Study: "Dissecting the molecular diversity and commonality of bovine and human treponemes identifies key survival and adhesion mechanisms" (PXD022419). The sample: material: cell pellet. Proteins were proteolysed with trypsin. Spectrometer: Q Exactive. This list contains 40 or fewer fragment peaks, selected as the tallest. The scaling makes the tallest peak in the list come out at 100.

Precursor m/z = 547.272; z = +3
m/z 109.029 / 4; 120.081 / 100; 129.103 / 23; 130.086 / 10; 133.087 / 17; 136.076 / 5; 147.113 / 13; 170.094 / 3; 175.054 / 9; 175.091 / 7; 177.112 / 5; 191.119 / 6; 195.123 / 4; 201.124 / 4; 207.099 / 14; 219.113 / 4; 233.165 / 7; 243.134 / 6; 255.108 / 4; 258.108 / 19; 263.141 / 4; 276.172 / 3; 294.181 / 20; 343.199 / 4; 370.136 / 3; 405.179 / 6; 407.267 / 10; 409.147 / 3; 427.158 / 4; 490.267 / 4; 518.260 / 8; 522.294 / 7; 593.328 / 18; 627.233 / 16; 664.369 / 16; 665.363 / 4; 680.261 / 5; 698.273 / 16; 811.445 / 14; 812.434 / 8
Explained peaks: 147.113 is y1 | 294.181 is y2 | 407.267 is y3 | 522.294 is y4 | 593.328 is y5 | 664.369 is y6 | 811.445 is y7 | 129.103 is y1-H2O | 130.086 is y1-NH3 | 276.172 is y2-H2O | 255.108 is b4-H2O | 427.158 is b6-H2O | 627.233 is b8-H2O | 698.273 is b9-H2O | 191.119 is internal-FA-CO | 219.113 is internal-FA | 258.108 is internal-AAD | 405.179 is internal-FAAD | 120.081 is imm(F)
Proposed sequence: GGTGGDEAALFAADLFK [probable, 90%]
PTMs: none; Molecular formula: C73H110N18O25; Explained intensity: 71%; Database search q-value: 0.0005; Precursor neutral mass: 1638.794 Da